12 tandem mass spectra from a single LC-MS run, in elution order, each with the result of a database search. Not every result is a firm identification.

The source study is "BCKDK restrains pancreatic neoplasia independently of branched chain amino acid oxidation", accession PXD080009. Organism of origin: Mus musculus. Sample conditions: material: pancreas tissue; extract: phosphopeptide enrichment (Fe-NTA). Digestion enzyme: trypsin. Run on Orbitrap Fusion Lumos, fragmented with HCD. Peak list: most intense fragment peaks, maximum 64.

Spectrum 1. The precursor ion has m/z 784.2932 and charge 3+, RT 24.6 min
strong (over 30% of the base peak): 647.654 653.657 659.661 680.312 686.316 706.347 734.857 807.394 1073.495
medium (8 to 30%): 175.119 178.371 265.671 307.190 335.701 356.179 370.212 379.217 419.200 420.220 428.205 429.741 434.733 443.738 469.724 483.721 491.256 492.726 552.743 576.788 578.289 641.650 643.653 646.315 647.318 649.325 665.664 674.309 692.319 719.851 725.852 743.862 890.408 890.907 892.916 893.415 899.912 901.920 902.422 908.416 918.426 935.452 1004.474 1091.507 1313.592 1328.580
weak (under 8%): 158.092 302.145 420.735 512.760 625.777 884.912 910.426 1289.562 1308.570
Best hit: (+304.21)-S(+79.97)RT(+79.97)GSES(+79.97)S(+79.97)QTGASATSGR (more likely than not); or (+304.21)-S(+79.97)RTGS(+79.97)ES(+79.97)S(+79.97)QTGASATSGR (less likely)
Same sequence; the site is what is uncertain.
Species: Mus musculus
Neutral mass: 2349.858 Da
Interpreted peaks under the best match: y1 = 175.119 | y4 = 420.220 | y5 = 491.256 | y6 = 578.289 | y7 = 649.325 | y8 = 706.347 | y9 = 807.394 | y10 = 935.452 | y1-NH3 = 158.092 | y3-NH3 = 302.145 | y10-NH3 = 918.426 | y11-H3PO4 = 1004.474 | b2-H3PO4++ = 265.671 | b3-H3PO4++ = 356.179 | b5-H3PO4++ = 428.205 | b6-H3PO4++ = 492.726

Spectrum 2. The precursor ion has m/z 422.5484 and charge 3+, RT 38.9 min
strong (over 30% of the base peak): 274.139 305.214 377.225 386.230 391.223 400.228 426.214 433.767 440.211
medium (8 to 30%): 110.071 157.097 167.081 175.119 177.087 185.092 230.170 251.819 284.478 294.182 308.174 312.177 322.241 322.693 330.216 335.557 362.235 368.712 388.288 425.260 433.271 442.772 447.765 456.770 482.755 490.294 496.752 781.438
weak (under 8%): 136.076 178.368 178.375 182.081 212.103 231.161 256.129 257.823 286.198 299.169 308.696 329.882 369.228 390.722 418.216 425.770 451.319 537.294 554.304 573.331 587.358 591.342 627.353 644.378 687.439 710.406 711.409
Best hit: (+304.21)-RGS(+79.97)GHLPSA (almost certain)
PTMs: a TMTpro tag on the N-terminus and phosphorylation on S3
Formula: C44[13C]7H86N15[15N]2O18P
Precursor error: -1.3 ppm
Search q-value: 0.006
Species: Mus musculus
Neutral mass: 1264.623 Da
Interpreted peaks: y2 = 177.087 | y3 = 274.139 | b1++ = 231.161 | b5++ = 440.211 | b6++ = 496.752 | y3-H2O = 256.129 | b3-H3PO4 = 587.358 | b3-H3PO4++ = 294.182 | b4-H3PO4 = 644.378 | b4-H3PO4++ = 322.693 | b5-H3PO4 = 781.438 | b5-H3PO4++ = 391.223 | b6-H3PO4++ = 447.765 | Imm-H = 110.071 | tag ion = 305.214

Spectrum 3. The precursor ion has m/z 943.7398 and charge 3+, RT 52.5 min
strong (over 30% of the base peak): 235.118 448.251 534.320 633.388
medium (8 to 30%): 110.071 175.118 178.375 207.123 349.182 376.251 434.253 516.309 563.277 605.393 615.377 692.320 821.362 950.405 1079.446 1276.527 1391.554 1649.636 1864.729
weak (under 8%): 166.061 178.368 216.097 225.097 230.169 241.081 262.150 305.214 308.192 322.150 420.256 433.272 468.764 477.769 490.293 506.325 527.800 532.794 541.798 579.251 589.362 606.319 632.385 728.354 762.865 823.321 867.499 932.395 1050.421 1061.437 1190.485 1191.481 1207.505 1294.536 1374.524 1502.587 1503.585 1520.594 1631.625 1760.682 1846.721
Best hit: (+304.21)-AGTVPHSQEEDS(+79.97)QEEEEDVSSR (almost certain)
PTMs: a TMTpro tag on the N-terminus and phosphorylation on S12
Formula: C104[13C]7H175N30[15N]2O52P
Precursor error: +1.0 ppm
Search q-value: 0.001
Species: Mus musculus
Neutral mass: 2828.198 Da
Interpreted peaks: y1 = 175.118 | y2 = 262.150 | y3 = 349.182 | y4 = 448.251 | y5 = 563.277 | y6 = 692.320 | y7 = 821.362 | y8 = 950.405 | y9 = 1079.446 | y10 = 1207.505 | b1 = 376.251 | b2 = 433.272 | b3 = 534.320 | b4 = 633.388 | b6 = 867.499 | b6++ = 434.253 | b7++ = 477.769 | b8++ = 541.798 | b9++ = 606.319 | b11++ = 728.354 | b18++ = 1191.481 | y8-H2O = 932.395 | y9-H2O = 1061.437 | y10-NH3 = 1190.485 | y11-H3PO4 = 1276.527 | y12-H3PO4 = 1391.554 | y13-H3PO4 = 1520.594 | y14-H3PO4 = 1649.636 | y16-H3PO4 = 1864.729 | b3-H2O = 516.309 | b4-H2O = 615.377 | b7-H2O++ = 468.764 | b8-H2O++ = 532.794 | b12-H3PO4++ = 762.865 | a3 = 506.325 | a4 = 605.393 | internal-PH-CO = 207.123 | internal-SQ = 216.097 | internal-HS = 225.097 | internal-PH = 235.118 | internal-PHS = 322.150 | internal-PHSQE = 579.251 | Imm-H = 110.071 | tag ion = 305.214

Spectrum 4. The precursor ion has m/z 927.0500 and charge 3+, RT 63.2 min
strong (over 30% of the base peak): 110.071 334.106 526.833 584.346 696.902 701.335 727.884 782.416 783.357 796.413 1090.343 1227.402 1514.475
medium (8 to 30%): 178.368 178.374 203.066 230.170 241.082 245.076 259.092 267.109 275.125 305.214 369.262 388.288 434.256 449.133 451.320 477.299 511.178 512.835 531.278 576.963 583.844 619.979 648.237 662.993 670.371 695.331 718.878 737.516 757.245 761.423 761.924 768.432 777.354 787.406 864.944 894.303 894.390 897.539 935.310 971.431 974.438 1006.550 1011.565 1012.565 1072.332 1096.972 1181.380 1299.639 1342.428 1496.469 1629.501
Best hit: (+304.21)-ESK(+304.21)VN(+0.98)GDDHHEEDMDMS(+79.97)D (highly likely)
PTMs: a TMTpro tag on the N-terminus, a TMTpro tag on K3, deamidation on N5 and phosphorylation on S17
Formula: C96[13C]14H170N25[15N]4O48PS2
Precursor error: -0.1 ppm
Species: Mus musculus
Neutral mass: 2778.128 Da
Interpreted peaks: b1 = 434.256 | b3++ = 477.299 | b4++ = 526.833 | b5++ = 584.346 | b7++ = 670.371 | b8++ = 727.884 | b9++ = 796.413 | b10++ = 864.944 | y2-H3PO4 = 203.066 | y3-H3PO4 = 334.106 | y4-H3PO4 = 449.133 | y9-H3PO4 = 1090.343 | y10-H3PO4 = 1227.402 | y11-H3PO4 = 1342.428 | y13-H3PO4 = 1514.475 | y14-H3PO4 = 1629.501 | b8-H2O++ = 718.878 | b9-H2O++ = 787.406 | precursor-H3PO4+++ = 894.390 | internal-EE-H2O = 241.082 | internal-ED = 245.076 | internal-EE = 259.092 | internal-HE = 267.109 | internal-HH = 275.125 | internal-HEED = 511.178 | Imm-H = 110.071 | tag ion = 305.214

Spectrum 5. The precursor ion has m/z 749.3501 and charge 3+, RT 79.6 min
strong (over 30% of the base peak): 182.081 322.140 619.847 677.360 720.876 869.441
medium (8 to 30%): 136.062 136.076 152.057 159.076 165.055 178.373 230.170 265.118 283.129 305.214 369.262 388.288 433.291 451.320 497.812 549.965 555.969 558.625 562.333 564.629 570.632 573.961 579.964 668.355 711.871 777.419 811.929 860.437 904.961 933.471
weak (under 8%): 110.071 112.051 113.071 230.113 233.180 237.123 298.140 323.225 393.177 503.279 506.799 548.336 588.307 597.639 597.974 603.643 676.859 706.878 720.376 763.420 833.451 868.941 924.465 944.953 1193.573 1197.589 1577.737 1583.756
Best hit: (+304.21)-K(+304.21)QEEDDSLS(+79.97)DAGTY (highly likely); or (+304.21)-K(+304.21)QEEDDS(+79.97)LSDAGTY (less likely)
Same sequence; the site is what is uncertain.
PTMs: a TMTpro tag on the N-terminus, a TMTpro tag on K1 and phosphorylation on S9
Formula: C79[13C]14H147N18[15N]4O39P
Precursor error: +0.0 ppm
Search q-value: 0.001
Species: Mus musculus
Neutral mass: 2245.028 Da
Interpreted peaks under the best match: y1 = 182.081 | y2 = 283.129 | b1++ = 369.262 | b2++ = 433.291 | b3++ = 497.812 | b4++ = 562.333 | b5++ = 619.847 | b6++ = 677.360 | b7++ = 720.876 | b8++ = 777.419 | y2-H2O = 265.118 | y3-H2O = 322.140 | y4-H2O = 393.177 | b6-H2O++ = 668.355 | b7-H2O++ = 711.871 | b9-H3PO4++ = 811.929 | b10-H3PO4++ = 869.441 | b11-H3PO4++ = 904.961 | b11-H2O++ = 944.953 | b12-H3PO4++ = 933.471 | internal-GT = 159.076 | internal-AGT = 230.113 | Imm-Y = 136.076 | tag ion = 305.214

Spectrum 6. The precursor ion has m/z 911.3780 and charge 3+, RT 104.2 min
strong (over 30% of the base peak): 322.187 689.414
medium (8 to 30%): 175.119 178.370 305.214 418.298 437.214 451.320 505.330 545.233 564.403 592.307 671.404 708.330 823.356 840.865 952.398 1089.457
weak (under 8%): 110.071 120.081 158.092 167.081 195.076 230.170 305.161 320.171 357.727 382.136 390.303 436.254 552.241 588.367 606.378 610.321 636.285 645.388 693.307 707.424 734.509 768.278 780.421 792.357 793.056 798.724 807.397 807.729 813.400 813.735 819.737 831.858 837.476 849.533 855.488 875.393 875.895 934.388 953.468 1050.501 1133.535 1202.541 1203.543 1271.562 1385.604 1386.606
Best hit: (+304.21)-LSTT(+79.97)PS(+79.97)PTNS(+79.97)LHEDGVDDFR (highly likely)
PTMs: a TMTpro tag on the N-terminus, phosphorylation on T4, phosphorylation on S6 and phosphorylation on S10
Formula: C100[13C]7H170N27[15N]2O48P3
Precursor error: -0.7 ppm
Species: Mus musculus
Neutral mass: 2731.112 Da
Interpreted peaks: y1 = 175.119 | y2 = 322.187 | y3 = 437.214 | y4 = 552.241 | y6 = 708.330 | y7 = 823.356 | y8 = 952.398 | y9 = 1089.457 | y9++ = 545.233 | y10 = 1202.541 | b1 = 418.298 | b2 = 505.330 | b3 = 606.378 | y1-NH3 = 158.092 | y2-NH3 = 305.161 | y8-H2O = 934.388 | y11-H3PO4 = 1271.562 | y11-H3PO4++ = 636.285 | y12-H3PO4 = 1385.604 | y12-H3PO4++ = 693.307 | y14-H3PO4++ = 792.357 | b3-H2O = 588.367 | b4-H3PO4 = 689.414 | b6-H3PO4 = 953.468 | a1 = 390.303 | internal-HED = 382.136 | Imm-H = 110.071 | Imm-F = 120.081 | tag ion = 305.214 | y10 M+1 = 1203.543 | y12-H3PO4 M+1 = 1386.606

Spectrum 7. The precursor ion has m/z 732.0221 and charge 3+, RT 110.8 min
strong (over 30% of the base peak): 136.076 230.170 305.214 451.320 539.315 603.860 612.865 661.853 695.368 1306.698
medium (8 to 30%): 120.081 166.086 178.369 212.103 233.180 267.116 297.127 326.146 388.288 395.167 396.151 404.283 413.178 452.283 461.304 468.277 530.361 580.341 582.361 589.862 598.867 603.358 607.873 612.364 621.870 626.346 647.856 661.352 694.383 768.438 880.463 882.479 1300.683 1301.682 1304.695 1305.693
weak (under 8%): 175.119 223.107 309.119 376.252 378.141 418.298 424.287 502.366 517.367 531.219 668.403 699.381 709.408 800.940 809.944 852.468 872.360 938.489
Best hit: (+304.21)-YASS(+79.97)PK(+304.21)PNNSYMF (almost certain)
PTMs: a TMTpro tag on the N-terminus, phosphorylation on S4 and a TMTpro tag on K6
Formula: C84[13C]14H147N18[15N]4O30PS
Precursor error: -0.8 ppm
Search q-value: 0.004
Species: Mus musculus
Neutral mass: 2193.044 Da
Interpreted peaks: y1 = 166.086 | y2 = 297.127 | y7 = 872.360 | b1 = 468.277 | b2 = 539.315 | b3 = 626.346 | b6++ = 661.853 | b4-H3PO4 = 695.368 | b6-H2O = 1304.695 | b6-H3PO4++ = 612.865 | internal-PNN = 326.146 | internal-PNNS = 413.178 | Imm-F = 120.081 | Imm-Y = 136.076 | tag ion = 305.214 | b6-H2O M+1 = 1305.693

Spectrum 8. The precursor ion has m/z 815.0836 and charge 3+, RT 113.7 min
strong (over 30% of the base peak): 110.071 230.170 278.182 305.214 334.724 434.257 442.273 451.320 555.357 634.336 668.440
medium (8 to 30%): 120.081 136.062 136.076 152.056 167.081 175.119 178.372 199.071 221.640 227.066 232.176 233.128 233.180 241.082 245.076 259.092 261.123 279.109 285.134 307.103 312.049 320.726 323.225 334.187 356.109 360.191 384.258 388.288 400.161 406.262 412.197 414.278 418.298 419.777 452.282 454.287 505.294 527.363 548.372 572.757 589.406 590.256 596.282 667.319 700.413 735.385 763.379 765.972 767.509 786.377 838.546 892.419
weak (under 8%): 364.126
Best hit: (+304.21)-HIIVAC(+57.02)EGNPYVPVHFDAT (more likely than not)
Neutral mass: 2442.229 Da
Interpreted peaks: y5 = 590.256 | y7 = 786.377 | b1 = 442.273 | b1++ = 221.640 | b2 = 555.357 | b2++ = 278.182 | b3 = 668.440 | b3++ = 334.724 | b4 = 767.509 | b4++ = 384.258 | b5 = 838.546 | b5++ = 419.777 | a1 = 414.278 | a2 = 527.363 | internal-PY-CO = 233.128 | internal-PY = 261.123 | internal-HF = 285.134 | internal-PVH = 334.187 | internal-PYV = 360.191 | internal-HFD = 400.161 | internal-PVHFD = 596.282 | internal-PVHFDA = 667.319 | Imm-H = 110.071 | Imm-F = 120.081 | Imm-Y = 136.076 | tag ion = 305.214

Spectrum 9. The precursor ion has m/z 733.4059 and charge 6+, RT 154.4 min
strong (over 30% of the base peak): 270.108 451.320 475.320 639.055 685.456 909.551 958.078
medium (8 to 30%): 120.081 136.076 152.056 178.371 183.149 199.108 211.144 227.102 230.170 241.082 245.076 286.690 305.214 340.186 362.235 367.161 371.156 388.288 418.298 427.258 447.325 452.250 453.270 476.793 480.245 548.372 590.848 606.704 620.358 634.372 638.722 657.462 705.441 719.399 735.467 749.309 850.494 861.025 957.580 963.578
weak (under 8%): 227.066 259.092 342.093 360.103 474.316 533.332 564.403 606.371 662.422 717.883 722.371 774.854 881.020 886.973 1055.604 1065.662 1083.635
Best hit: (+304.21)-GIPLPTGDT(+79.97)SPEPELLPGDPLPPPK(+304.21)EVIN(+0.98)GNIK(+304.21) (highly likely)
PTMs: a TMTpro tag on the N-terminus, phosphorylation on T9, a TMTpro tag on K25, deamidation on N29 and a TMTpro tag on K33
Formula: C178[13C]21H324N39[15N]6O62P
Precursor error: +1.6 ppm
Species: Mus musculus
Neutral mass: 4394.392 Da
Interpreted peaks: y1 = 451.320 | y2 = 564.403 | y4 = 735.467 | y5 = 850.494 | y6 = 963.578 | y10++ = 861.025 | y11++ = 909.551 | y11+++ = 606.704 | y12++ = 958.078 | y12+++ = 639.055 | b1 = 362.235 | b2 = 475.320 | b4 = 685.456 | b8 = 1055.604 | a2 = 447.325 | a4 = 657.462 | internal-IP-CO = 183.149 | internal-PT = 199.108 | internal-IP = 211.144 | internal-PE = 227.102 | internal-PGD = 270.108 | internal-PEL = 340.186 | internal-PGDP = 367.161 | internal-PTGD = 371.156 | internal-PELL = 453.270 | internal-PGDPL = 480.245 | tag ion = 305.214

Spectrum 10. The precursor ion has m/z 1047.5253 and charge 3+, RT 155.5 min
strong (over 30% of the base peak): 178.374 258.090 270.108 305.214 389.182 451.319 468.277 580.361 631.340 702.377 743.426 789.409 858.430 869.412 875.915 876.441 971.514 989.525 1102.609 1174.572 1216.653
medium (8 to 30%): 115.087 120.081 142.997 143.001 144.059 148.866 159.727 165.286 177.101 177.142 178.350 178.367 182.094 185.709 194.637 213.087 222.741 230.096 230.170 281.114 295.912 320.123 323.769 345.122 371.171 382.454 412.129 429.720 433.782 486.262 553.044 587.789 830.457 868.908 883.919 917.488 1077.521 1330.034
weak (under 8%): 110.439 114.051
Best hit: (+304.21)-YYASSILNPDGFLGYPC(+57.02)SSYEK(+304.21) isolated at M+1 (almost certain)
PTMs: a TMTpro tag on the N-terminus, carbamidomethylation on C17 and a TMTpro tag on K22
Formula: C132[13C]14H213N27[15N]4O43S
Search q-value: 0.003
Species: Mus musculus
Neutral mass: 3139.554 Da (M+1 peak)
Interpreted peaks: y1 = 451.319 | y2 = 580.361 | y3 = 743.426 | y4 = 830.457 | y5 = 917.488 | y6 = 1077.521 | y7 = 1174.572 | y7++ = 587.789 | b1 = 468.277 | b2 = 631.340 | b3 = 702.377 | b4 = 789.409 | b5 = 876.441 | b6 = 989.525 | b7 = 1102.609 | b8 = 1216.653 | b5-H2O = 858.430 | b6-H2O = 971.514 | internal-PD = 213.087 | internal-PC(+57.02)-CO = 230.096 | internal-PC(+57.02) = 258.090 | internal-PDG = 270.108 | internal-DGF = 320.123 | internal-PC(+57.02)S = 345.122 | Imm-F = 120.081 | tag ion = 305.214

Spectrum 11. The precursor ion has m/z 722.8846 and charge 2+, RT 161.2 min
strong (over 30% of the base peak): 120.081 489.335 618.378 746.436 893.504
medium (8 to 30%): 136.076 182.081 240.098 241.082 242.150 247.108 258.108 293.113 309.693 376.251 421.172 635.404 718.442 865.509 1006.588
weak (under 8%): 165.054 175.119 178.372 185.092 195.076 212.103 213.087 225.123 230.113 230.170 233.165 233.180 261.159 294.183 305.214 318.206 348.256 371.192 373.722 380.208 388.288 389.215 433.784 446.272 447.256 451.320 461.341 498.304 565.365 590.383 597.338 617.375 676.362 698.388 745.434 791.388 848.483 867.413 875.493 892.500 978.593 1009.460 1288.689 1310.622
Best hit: (+304.21)-ALEQFLQEY (almost certain)
PTMs: a TMTpro tag on the N-terminus
Formula: C61[13C]7H102N12[15N]2O20
Precursor error: -1.7 ppm
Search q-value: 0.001
Species: Mus musculus
Neutral mass: 1443.755 Da
Interpreted peaks: y1 = 182.081 | b1 = 376.251 | b2 = 489.335 | b3 = 618.378 | b4 = 746.436 | b5 = 893.504 | b6 = 1006.588 | y2-H2O = 293.113 | y3-H2O = 421.172 | b5-H2O = 875.493 | a1 = 348.256 | a2 = 461.341 | a3 = 590.383 | a4 = 718.442 | a5 = 865.509 | a6 = 978.593 | internal-EQ-CO = 230.113 | internal-FL-CO = 233.165 | internal-EQ-H2O = 240.098 | internal-LQ = 242.150 | internal-EQ = 258.108 | internal-FL = 261.159 | internal-LEQ = 371.192 | internal-QFL = 389.215 | Imm-F = 120.081 | Imm-Y = 136.076 | tag ion = 305.214

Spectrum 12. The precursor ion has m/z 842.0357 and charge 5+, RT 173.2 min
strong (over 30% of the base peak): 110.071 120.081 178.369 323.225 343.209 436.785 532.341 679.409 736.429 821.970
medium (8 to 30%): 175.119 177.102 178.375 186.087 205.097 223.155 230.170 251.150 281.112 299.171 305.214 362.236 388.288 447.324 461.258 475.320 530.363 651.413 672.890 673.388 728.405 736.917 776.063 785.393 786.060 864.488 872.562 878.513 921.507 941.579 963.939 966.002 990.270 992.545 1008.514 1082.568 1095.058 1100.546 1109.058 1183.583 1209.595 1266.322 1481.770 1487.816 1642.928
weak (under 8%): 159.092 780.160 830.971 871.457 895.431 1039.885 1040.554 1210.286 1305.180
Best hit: unassigned
Neutral mass: 4205.142 Da